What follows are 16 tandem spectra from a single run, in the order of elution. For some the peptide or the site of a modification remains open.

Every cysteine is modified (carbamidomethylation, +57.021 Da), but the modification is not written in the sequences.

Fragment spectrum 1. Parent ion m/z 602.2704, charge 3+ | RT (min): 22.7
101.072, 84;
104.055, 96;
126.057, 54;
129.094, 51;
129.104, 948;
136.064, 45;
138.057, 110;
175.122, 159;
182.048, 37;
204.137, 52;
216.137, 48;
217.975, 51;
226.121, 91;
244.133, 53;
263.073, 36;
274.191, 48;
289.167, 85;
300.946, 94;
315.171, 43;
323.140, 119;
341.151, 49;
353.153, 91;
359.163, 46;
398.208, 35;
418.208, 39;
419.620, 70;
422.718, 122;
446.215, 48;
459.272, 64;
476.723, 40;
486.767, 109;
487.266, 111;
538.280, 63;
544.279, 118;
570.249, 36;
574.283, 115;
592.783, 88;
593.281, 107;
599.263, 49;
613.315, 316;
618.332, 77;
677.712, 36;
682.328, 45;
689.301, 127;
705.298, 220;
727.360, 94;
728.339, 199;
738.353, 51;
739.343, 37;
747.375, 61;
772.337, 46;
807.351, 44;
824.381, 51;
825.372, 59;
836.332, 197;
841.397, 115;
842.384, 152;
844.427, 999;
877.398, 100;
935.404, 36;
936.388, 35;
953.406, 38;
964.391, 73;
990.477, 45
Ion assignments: y1+ +R (175.122), y2+ +V (274.191), y4+ +GQ (459.272), y6+ +GN(-17.03) (613.315), y7+ +N (727.360), y8+ +N (841.397), b3+ +KGE (315.171), b4+ +M (446.215), b5+ +Q (574.283), b6+ +D (689.301), b7+ +M(+15.99) (836.332), b8+ +Q (964.391), y8-NH3+ (824.381), y9-NH3++ (476.723), b7-CH4SO+ (772.337), immonium Q (101.072), immonium M (104.055)
Best match: KGEMQDM(+15.99)QNNGN(-17.03)GQVR [about even]; alternatively KGEM(+15.99)QDMQNNGN(-17.03)GQVR [less likely]
Too few site-determining ions to place the modification firmly.
Precursor neutral mass: 1803.789 Da

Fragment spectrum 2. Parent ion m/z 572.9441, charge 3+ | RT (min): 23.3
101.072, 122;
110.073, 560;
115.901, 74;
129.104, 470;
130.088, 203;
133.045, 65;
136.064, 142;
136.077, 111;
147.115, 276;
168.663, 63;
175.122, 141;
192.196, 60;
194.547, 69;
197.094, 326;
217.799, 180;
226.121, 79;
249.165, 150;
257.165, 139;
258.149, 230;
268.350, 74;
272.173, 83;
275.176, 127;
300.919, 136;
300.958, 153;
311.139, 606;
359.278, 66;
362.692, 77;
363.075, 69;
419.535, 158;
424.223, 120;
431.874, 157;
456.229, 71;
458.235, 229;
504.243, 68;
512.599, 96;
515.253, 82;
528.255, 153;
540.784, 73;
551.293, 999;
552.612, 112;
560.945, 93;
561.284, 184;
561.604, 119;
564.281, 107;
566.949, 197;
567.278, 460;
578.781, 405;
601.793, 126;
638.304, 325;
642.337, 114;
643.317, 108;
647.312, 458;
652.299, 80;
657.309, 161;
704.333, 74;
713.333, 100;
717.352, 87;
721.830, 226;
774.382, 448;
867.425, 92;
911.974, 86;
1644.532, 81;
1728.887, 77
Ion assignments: y1+ +K (147.115), y2+ +Q (275.176), y6+ (717.352), y7+ +G (774.382), y8++ +H (456.229), y10++ +SG (528.255), y11++ +T (578.781), y12++ +H (647.312), b2+ +VN(-17.03) (197.094), b3+ +N (311.139), b4+ +I (424.223), b5+ +H (561.284), b13++ (657.309), b14++ +E (721.830), y1-H2O+ (129.104), y1-NH3+ (130.088), y2-H2O+ (257.165), y2-NH3+ (258.149), y4-NH3+ (515.253), y5-H2O+ (642.337), y5-NH3+ (643.317), y12-H2O++ (638.304), b14-NH3++ (713.333), precursor-H2O+++ (566.949), precursor-NH3+++ (567.278), immonium Q (101.072), immonium H (110.073)
Best match: VN(-17.03)NIHTSGHGGQQEQK [about even]; alternatively VNN(-17.03)IHTSGHGGQQEQK [less likely]
Too few site-determining ions to place the modification firmly.
Precursor neutral mass: 1715.810 Da

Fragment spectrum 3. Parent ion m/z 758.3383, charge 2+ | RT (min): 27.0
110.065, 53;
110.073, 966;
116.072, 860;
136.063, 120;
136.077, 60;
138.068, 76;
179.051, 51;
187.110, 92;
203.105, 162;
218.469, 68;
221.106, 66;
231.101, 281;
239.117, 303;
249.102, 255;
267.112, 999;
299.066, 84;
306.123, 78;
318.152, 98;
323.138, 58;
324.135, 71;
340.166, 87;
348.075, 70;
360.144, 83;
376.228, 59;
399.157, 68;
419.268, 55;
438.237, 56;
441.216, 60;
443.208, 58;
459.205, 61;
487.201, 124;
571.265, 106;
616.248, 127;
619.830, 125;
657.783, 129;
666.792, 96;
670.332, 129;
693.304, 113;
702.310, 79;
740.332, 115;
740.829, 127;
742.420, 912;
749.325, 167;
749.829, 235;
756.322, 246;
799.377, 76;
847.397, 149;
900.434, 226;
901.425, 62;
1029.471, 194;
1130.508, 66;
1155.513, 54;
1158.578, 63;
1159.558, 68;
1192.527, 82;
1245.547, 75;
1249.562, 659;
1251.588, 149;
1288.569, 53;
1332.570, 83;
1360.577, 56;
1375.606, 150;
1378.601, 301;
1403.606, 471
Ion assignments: y4+ (443.208), y5+ +Q (571.265), y6+ +V (670.332), y7+ +E (799.377), y8+ +T (900.434), y9+ +E (1029.471), y10+ +Y (1192.527), y11+ +G (1249.562), y12+ +E (1378.601), b2+ +HE (267.112), b3+ +G (324.135), b4+ +Y (487.201), b5+ +E (616.248), y12-H2O+ (1360.577), b2-H2O+ (249.102), b3-H2O+ (306.123), a2+ (239.117), a4+ (459.205), precursor-H2O++ (749.325), precursor-NH3++ (749.829), internal-ET-CO (203.105), internal-ET (231.101), internal-ETE (360.144), immonium H (110.073), immonium Y (136.077)
Best match: HEGYETEVQN(-17.03)NGR [less likely]; alternatively HEGYETEVQNN(-17.03)GR [less likely]; alternatively HEGYETEVQ(-17.03)NNGR [less likely]
Too few site-determining ions to place the modification firmly.
Precursor neutral mass: 1514.662 Da

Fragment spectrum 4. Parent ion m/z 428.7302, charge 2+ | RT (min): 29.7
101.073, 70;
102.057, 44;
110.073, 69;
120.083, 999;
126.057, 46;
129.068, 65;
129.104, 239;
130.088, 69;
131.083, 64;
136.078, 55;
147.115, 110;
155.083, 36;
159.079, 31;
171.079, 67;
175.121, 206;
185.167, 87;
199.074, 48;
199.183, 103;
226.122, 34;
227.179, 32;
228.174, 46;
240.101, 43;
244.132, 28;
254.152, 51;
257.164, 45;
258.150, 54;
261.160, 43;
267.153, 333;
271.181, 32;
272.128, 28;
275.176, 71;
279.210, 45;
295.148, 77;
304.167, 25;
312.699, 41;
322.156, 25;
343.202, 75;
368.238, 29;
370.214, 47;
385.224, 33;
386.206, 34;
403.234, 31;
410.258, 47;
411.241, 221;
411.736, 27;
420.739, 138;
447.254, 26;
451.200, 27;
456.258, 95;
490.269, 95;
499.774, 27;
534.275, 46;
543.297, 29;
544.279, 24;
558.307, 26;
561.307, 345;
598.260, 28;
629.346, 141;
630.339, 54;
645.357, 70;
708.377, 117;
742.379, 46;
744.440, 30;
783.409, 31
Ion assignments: y1+ +K (147.115), y2+ +Q (275.176), y3+ +Q (403.234), y4+ +S (490.269), y5+ +A (561.307), y6+ +F (708.377), b2+ +FF (295.148), y1-H2O+ (129.104), y1-NH3+ (130.088), y2-H2O+ (257.164), y2-NH3+ (258.150), y3-H2O+ (385.224), y3-NH3+ (386.206), y5-H2O+ (543.297), y5-NH3+ (544.279), a2+ (267.153), internal-AS-CO (131.083), internal-AS (159.079), immonium Q (101.073), immonium F (120.083)
Best match: FFASQQK as its M+1 isotope [almost certain]
Bonds covered: 6 of 6
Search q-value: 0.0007
Precursor neutral mass: 855.446 Da (M+1 peak)

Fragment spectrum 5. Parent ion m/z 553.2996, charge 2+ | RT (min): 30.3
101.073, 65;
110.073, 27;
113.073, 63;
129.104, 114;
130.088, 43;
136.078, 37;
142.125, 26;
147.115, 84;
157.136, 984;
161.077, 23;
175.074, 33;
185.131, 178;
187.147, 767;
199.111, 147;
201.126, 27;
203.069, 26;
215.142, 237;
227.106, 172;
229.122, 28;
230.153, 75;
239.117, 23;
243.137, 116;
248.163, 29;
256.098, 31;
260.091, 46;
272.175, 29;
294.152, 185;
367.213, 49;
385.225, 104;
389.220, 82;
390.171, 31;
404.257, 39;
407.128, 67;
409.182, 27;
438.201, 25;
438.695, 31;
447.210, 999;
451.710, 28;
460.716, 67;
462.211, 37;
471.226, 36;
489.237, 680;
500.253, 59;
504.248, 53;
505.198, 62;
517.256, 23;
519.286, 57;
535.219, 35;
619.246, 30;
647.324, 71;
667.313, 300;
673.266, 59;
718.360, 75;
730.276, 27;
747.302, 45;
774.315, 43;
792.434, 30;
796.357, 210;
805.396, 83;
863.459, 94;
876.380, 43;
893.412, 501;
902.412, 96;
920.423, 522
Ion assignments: y1+ +K (147.115), y4+ +GTV (404.257), y5+ +N(+0.98) (519.286), y9+ (863.459), b2+ +LE (243.137), y1-H2O+ (129.104), y1-NH3+ (130.088), a2+ (215.142)
Best match: LEASSVN(+0.98)GTVK [about even]
Precursor neutral mass: 1104.585 Da

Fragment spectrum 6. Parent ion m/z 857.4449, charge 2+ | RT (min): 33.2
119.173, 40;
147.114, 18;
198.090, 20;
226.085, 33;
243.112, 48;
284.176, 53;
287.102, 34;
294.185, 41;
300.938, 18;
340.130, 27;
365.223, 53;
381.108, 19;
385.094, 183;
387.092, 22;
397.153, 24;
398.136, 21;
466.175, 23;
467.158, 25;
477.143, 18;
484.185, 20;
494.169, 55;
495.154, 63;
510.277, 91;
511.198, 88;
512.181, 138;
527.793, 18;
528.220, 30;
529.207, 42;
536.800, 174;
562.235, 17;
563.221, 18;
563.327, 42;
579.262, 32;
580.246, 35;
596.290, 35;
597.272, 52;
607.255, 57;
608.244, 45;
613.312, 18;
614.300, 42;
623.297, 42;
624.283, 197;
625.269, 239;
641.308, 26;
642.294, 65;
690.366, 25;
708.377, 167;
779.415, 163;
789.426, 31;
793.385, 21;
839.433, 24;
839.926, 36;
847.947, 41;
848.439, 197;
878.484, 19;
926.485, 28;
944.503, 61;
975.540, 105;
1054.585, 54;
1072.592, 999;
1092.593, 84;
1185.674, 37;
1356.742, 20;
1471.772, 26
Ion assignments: y1+ +K (147.114), y2+ +H (284.176), y4+ +PE (510.277), y6+ +PT (708.377), y7+ +A (779.415), y8+ +V (878.484), y9+ +P (975.540), y10+ +P (1072.592), y10++ (536.800), y11+ +I (1185.674), y13+ +GN (1356.742), y14+ +N(+0.98) (1471.772), b2+ +QN (243.112), b5+ +N(+0.98)GN (529.207), b6+ +I (642.294), y6-H2O+ (690.366), y10-H2O+ (1054.585), y10-H2O++ (527.793), b2-NH3+ (226.085), b3-H2O+ (340.130), b4-H2O+ (397.153), b4-NH3+ (398.136), b5-H2O+ (511.198), b5-NH3+ (512.181), b6-H2O+ (624.283), b6-NH3+ (625.269), a6+ (614.300), precursor-H2O++ (848.439), internal-NN(+0.98)G (287.102), internal-PPV (294.185), internal-PPVA (365.223), internal-PPVAPT (563.327)
Best match: QNN(+0.98)GNIPPVAPTPEHK [almost certain]
Bonds covered: 11 of 15
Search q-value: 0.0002
Organism: Carnobacterium divergens
Precursor neutral mass: 1712.875 Da

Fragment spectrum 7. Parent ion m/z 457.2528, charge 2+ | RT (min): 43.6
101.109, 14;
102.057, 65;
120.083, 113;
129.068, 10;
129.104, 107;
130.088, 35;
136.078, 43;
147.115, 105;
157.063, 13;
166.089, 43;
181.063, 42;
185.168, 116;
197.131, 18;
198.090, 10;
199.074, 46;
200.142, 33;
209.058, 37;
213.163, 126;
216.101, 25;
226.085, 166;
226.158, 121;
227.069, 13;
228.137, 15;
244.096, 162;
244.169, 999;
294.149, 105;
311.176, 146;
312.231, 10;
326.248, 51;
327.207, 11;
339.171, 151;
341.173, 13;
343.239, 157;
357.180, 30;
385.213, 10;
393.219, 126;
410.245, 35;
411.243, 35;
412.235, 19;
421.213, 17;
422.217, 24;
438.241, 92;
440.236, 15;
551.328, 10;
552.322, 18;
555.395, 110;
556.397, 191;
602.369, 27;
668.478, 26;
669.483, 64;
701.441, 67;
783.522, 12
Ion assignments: none
Best match: no peptide assigned
Precursor neutral mass: 912.491 Da

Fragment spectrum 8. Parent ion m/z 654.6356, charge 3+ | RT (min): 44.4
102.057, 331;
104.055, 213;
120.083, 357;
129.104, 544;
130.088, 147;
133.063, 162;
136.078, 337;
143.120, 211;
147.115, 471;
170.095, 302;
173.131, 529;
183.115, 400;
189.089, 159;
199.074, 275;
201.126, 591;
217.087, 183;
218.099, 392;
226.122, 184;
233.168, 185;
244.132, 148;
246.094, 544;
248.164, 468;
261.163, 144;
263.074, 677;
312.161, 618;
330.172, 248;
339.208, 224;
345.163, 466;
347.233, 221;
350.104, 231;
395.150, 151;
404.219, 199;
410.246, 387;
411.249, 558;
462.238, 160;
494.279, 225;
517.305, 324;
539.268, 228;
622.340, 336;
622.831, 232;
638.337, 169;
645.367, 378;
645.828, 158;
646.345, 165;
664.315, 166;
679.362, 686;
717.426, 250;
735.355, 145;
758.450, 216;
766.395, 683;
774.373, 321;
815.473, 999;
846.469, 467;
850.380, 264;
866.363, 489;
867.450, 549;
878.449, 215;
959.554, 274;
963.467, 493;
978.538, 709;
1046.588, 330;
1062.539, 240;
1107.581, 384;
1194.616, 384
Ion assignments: y4+ (494.279), y6+ +GA (622.340), y7+ +G (679.362), y8+ +S (766.395), y9+ +T (867.450), b2+ +DK (244.132), b8+ (866.363), y11-H2O++ (539.268), y17-H2O++ (850.380), b2-H2O+ (226.122), immonium M (104.055), immonium F (120.083)
Best match: DKTGDFSDPMTSGGATFAR as its M+1 isotope [highly likely]
Bonds covered: 7 of 18
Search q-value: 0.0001
Organism: Carnobacterium divergens
Precursor neutral mass: 1960.885 Da (M+1 peak)

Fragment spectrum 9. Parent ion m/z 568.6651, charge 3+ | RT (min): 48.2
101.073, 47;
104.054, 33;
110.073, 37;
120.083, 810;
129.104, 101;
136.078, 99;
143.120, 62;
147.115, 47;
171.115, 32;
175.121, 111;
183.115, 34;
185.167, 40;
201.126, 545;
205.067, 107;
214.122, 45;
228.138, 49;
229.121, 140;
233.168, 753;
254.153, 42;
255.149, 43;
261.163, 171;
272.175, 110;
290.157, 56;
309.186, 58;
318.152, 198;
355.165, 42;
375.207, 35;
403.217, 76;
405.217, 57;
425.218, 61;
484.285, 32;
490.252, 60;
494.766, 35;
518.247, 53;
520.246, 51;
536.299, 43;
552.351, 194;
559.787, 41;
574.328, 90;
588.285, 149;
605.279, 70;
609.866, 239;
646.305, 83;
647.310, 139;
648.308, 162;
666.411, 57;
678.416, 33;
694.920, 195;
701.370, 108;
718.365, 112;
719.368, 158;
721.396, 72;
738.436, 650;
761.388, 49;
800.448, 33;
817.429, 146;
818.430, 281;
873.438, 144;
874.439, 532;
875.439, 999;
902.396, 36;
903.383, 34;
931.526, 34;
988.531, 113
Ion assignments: y1+ +R (175.121), y6+ (678.416), y10++ (552.351), y11++ +N(+0.98) (609.866), y12++ +I (666.411), y13++ +G (694.920), y14++ +S (738.436), b2+ +DL (229.121), b4-H2O+ (355.165), a2+ (201.126), immonium H (110.073)
Best match: DLSGIN(+0.98)GVIRPGIVHR [highly likely]
Bonds covered: 7 of 15
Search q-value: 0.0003
Precursor neutral mass: 1702.973 Da

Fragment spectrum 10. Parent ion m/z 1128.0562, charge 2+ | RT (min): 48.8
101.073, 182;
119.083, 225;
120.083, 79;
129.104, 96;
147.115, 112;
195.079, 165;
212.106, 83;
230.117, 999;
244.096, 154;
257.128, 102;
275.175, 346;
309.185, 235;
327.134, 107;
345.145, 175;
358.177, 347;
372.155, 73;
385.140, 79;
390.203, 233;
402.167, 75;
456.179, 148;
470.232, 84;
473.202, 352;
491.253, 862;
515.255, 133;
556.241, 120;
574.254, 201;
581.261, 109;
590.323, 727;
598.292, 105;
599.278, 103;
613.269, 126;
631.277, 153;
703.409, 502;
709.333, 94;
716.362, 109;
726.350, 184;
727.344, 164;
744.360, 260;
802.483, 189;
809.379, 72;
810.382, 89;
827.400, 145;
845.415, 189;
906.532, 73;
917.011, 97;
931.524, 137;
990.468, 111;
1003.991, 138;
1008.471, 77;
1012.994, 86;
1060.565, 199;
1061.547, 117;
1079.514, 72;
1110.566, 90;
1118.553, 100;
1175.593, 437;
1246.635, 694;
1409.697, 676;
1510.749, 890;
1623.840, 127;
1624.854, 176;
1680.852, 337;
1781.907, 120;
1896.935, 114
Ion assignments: y1+ +K (147.115), y3+ +GA (275.175), y4+ +D (390.203), y5+ +T (491.253), y6+ +V (590.323), y7+ +I (703.409), y8+ +V (802.483), y9+ +E (931.524), y10+ +E (1060.565), y11+ +D (1175.593), y12+ +A (1246.635), y13+ +Y (1409.697), y14+ +T (1510.749), y15+ +L (1623.840), y16+ +G (1680.852), y17+ +T (1781.907), y18+ +D (1896.935), y19++ +Q (1012.994), b2+ +TQ (230.117), b3+ +Q (358.177), b4+ +D (473.202), b5+ +T (574.254), b6+ +G (631.277), b7+ +L (744.360), b8+ +T (845.415), b9+ +Y (1008.471), b10+ +A (1079.514), y1-H2O+ (129.104), y19-H2O++ (1003.991), b2-H2O+ (212.106), b4-NH3+ (456.179), b5-H2O+ (556.241), b6-H2O+ (613.269), b7-H2O+ (726.350), b8-H2O+ (827.400), b9-H2O+ (990.468), precursor-H2O++ (1118.553), internal-QD (244.096), internal-QQ (257.128), internal-QDT-H2O (327.134), internal-QDT (345.145), internal-QQD (372.155), internal-QDTG (402.167), immonium Q (101.073), y15+ 13C (1624.854)
Best match: TQQDTGLTYADEEVIVTDGAK as its M+1 isotope [almost certain]
Bonds covered: 18 of 20
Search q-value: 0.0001
Organism: Carnobacterium divergens
Precursor neutral mass: 2254.098 Da (M+1 peak)

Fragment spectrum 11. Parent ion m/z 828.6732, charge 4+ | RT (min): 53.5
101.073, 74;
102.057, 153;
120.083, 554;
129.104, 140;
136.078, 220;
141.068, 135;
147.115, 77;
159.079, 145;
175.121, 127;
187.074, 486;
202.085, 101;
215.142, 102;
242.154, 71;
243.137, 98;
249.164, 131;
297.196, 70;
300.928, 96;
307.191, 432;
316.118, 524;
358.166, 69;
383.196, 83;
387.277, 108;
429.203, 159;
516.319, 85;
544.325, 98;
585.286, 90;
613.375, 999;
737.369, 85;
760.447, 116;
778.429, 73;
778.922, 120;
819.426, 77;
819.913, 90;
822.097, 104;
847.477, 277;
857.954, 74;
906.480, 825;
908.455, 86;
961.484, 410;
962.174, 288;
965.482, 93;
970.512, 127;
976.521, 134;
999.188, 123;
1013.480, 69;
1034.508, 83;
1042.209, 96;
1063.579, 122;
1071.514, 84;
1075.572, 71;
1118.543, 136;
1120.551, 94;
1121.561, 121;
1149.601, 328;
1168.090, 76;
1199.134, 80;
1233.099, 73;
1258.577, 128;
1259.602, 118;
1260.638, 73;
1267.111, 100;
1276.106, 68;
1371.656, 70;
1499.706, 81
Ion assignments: y1+ +R (175.121), y3+ +LV (387.277), y4+ +E (516.319), y5+ +P (613.375), y5++ (307.191), y6+ +F (760.447), y7+ +S (847.477), y8+ +E (976.521), y14++ (857.954), y15++ +P (906.480), y16++ +Q (970.512), y20++ (1149.601), y21++ +V (1199.134), y25+++ (961.484), y26+++ +L (999.188), y27+++ +E (1042.209), b2+ +AD (187.074), b3+ +E (316.118), b4+ +L (429.203), b9+ (1013.480), b12+ +GGM (1258.577), b13+ +L (1371.656), b14+ +Q (1499.706), b20++ (1118.543), b23++ +VES (1276.106), b23-H2O++ (1267.111), a2+ (159.079), internal-EL-CO (215.142), internal-LQ (242.154), internal-EL (243.137), internal-DEL (358.166), internal-PPRQEE (737.369), immonium Q (101.073), immonium E (102.057), immonium F (120.083), immonium Y (136.078)
Best match: ADELYANHVGGMLQPPRQEEVESFPELVR as its M+1 isotope [almost certain]
Bonds covered: 17 of 28
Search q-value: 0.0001
Precursor neutral mass: 3310.664 Da (M+1 peak)

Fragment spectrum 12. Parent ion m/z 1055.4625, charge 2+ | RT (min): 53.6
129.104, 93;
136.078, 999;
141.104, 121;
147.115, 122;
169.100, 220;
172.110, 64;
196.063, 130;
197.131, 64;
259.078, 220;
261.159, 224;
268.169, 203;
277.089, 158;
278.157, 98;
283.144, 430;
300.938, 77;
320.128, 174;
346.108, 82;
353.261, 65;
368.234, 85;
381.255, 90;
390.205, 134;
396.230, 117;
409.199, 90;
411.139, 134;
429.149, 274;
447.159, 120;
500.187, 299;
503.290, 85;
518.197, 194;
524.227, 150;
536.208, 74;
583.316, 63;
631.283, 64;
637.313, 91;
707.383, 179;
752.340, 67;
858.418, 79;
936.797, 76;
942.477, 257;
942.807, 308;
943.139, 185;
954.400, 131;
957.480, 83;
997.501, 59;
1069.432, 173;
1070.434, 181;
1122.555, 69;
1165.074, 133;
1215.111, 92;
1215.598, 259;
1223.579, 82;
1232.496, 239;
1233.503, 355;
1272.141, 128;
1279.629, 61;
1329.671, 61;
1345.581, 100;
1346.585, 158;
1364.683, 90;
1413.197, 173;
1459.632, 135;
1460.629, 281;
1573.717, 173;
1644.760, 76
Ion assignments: y1+ +K (147.115), y2+ +M (278.157), y3+ +M (409.199), y4+ +D (524.227), y5+ +I (637.313), y6+ +D (752.340), y8+ +SD (954.400), y9+ +D (1069.432), y10+ +Y (1232.496), y11+ +L (1345.581), y12+ +N (1459.632), b2+ +EM(+15.99) (277.089), b5+ +STA (536.208), y1-H2O+ (129.104), b2-H2O+ (259.078), b3-H2O+ (346.108), b4-H2O+ (447.159), b5-H2O+ (518.197), b6-H2O+ (631.283), b8-H2O+ (858.418), immonium Y (136.078), y9+ 13C (1070.434), y10+ 13C (1233.503), y11+ 13C (1346.585), y12+ 13C (1460.629)
Best match: EM(+15.99)STALNLYDSDDIDMMK as its M+2 isotope [almost certain]
Bonds covered: 13 of 17
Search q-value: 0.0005
Precursor neutral mass: 2108.910 Da (M+2 peak)

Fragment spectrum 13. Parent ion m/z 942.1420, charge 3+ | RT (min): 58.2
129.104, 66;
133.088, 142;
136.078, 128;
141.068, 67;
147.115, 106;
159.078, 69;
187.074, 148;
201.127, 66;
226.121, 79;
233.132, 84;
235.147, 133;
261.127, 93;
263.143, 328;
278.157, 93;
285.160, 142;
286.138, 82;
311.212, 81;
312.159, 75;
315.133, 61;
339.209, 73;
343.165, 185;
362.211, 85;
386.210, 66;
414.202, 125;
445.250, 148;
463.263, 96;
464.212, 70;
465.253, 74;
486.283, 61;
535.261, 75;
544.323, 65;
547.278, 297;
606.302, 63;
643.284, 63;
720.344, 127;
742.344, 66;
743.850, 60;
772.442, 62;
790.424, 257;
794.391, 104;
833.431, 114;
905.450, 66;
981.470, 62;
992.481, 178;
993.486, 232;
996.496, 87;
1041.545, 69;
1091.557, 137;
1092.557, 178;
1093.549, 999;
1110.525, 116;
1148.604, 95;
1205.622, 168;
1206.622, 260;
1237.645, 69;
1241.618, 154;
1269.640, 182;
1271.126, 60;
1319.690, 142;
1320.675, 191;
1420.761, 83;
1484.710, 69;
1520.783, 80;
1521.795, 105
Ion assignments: y1+ +K (147.115), y2+ +M (278.157), y5+ +AGE (535.261), y6+ +A (606.302), y7+ +N (720.344), y8+ +L (833.431), y9+ +Y (996.496), y10+ +P (1093.549), y10++ (547.278), y11+ +I (1206.622), y13+ +TL (1420.761), y14+ +T (1521.795), y18++ (1041.545), y21++ +DNV (1205.622), y23++ +GA (1269.640), b2+ +AD (187.074), b4+ +VG (343.165), b5+ +A (414.202), b8+ +DNV (742.344), y1-H2O+ (129.104), y2-NH3+ (261.127), y23-CH4SO++ (1237.645), b12-NH3++ (643.284), b14-H2O++ (743.850), b17-H2O++ (905.450), a2+ (159.078), a5+ (386.210), immonium Y (136.078)
Best match: ADVGADNVM(+15.99)YIHTTLIPYLNAAGEMK as its M+1 isotope [highly likely]; alternatively ADVGADNVMYIH(+15.99)TTLIPYLNAAGEMK as its M+1 isotope [less likely]
Too few site-determining ions to place the modification firmly.
Bonds covered: 16 of 25
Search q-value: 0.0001
Organism: Carnobacterium divergens
Precursor neutral mass: 2823.404 Da (M+1 peak)

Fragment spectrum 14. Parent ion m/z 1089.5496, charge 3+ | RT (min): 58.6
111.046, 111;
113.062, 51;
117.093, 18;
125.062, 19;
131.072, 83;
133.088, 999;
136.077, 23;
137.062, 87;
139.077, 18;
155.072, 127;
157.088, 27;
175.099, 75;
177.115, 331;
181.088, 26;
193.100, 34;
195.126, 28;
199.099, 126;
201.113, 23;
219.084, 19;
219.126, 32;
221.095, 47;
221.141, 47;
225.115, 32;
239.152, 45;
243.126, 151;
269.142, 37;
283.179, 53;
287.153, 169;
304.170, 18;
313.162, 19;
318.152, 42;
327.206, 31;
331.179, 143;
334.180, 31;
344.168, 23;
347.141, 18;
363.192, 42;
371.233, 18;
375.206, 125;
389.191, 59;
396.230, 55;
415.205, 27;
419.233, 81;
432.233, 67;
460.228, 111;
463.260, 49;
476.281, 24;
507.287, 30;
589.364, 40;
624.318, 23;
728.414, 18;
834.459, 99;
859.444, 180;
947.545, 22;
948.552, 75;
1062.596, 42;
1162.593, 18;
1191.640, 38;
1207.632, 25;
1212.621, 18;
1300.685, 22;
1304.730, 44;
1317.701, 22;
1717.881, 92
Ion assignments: y3+ +TDK (363.192), y4+ +I (476.281), y5+ +L (589.364), y8+ +PYV (948.552), y9+ +N (1062.596), y10+ +E (1191.640), y11+ +L (1304.730), y20++ (1162.593), b2+ +GY (221.095), b3+ +L (334.180), a2+ (193.100), immonium Y (136.077)
Best match: GYLSQYMVTDNDKM(+15.99)EAVLENPYVLITDK as its M+1 isotope [more likely than not]; alternatively GYLSQYM(+15.99)VTDNDKMEAVLENPYVLITDK as its M+1 isotope [less likely]
Too few site-determining ions to place the modification firmly.
Precursor neutral mass: 3265.627 Da (M+1 peak)

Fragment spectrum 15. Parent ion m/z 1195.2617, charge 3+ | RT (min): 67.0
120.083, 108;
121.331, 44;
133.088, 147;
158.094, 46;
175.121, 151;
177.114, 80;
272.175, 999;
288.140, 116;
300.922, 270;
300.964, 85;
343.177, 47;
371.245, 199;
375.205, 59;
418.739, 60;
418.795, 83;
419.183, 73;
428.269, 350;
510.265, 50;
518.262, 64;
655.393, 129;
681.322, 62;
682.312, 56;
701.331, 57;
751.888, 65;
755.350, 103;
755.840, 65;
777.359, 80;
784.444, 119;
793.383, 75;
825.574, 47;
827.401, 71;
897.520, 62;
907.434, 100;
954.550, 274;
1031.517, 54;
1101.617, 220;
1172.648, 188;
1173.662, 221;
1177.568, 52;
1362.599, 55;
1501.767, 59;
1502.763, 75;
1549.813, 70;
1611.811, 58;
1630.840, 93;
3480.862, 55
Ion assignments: y1+ +R (175.121), y2+ +P (272.175), y3+ +V (371.245), y4+ +G (428.269), y6+ +NI (655.393), y7+ +E (784.444), y8+ +L (897.520), y9+ +G (954.550), y10+ +F (1101.617), y11+ +A (1172.648), y14+ +DDV (1501.767), b3+ +MVG (288.140), b4+ +M (419.183), b5+ +V (518.262), b7+ +FQ (793.383), b8+ +N (907.434), b12+ (1362.599), y1-NH3+ (158.094), y15-H2O+ (1611.811), internal-VFQ (375.205), immonium F (120.083), y14+ 13C (1502.763)
Best match: MVGMVFQNPDN(+0.98)QFVGSTVQDDVAFGLENIGVPR as its M+2 isotope [about even]; alternatively MVGMVFQNPDNQ(+0.98)FVGSTVQDDVAFGLENIGVPR as its M+2 isotope [less likely]; alternatively MVGMVFQNPDNQFVGSTVQDDVAFGLENIGVPR as its M+3 isotope [less likely]; alternatively MVGMVFQNPDNQFVGSTVQ(+0.98)DDVAFGLENIGVPR as its M+2 isotope [less likely]
The 1 Da shift has two readings: isotope or deamidation.
Organism: Carnobacterium divergens
Precursor neutral mass: 3582.763 Da (M+2 peak)

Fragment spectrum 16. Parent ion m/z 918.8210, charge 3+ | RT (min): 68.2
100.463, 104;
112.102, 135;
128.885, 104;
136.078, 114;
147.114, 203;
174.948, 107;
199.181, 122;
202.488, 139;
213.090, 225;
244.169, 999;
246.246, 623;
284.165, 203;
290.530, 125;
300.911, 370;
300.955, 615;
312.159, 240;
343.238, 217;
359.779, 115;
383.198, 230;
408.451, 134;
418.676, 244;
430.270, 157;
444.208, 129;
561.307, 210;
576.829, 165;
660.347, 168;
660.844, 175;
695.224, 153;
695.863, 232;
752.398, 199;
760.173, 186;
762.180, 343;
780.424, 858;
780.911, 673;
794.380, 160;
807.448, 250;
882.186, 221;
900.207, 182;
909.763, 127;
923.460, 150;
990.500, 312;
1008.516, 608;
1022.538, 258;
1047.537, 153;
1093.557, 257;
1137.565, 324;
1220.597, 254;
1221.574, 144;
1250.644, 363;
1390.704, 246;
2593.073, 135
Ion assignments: y1+ +K (147.114), y2+ +P (244.169), y3+ +V (343.238), y4+ +S (430.270), y5+ +M (561.307), y7+ +FV (807.448), y9+ +SQ (1022.538), y10+ +D (1137.565), y11+ +I (1250.644), b7+ (794.380), b9+ +LT (1008.516), b11+ +PD (1220.597), b13+ +VA (1390.704), b9-H2O+ (990.500), internal-SVP (284.165), internal-PDV (312.159), internal-PDVA (383.198), immonium Y (136.078)
Best match: YPLADYALTPDVAIIDSQFVMSVPK as its M+1 isotope [almost certain]
Bonds covered: 13 of 24
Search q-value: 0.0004
Precursor neutral mass: 2753.441 Da (M+1 peak)

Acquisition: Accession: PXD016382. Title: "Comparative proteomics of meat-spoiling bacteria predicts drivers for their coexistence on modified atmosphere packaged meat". Recorded for this sample: material: bacterial cells; medium: meat simulation medium; time: exponential growth phase. Protease for the digest: trypsin. Note that the data were acquired on Q Exactive HF-X with HCD fragmentation.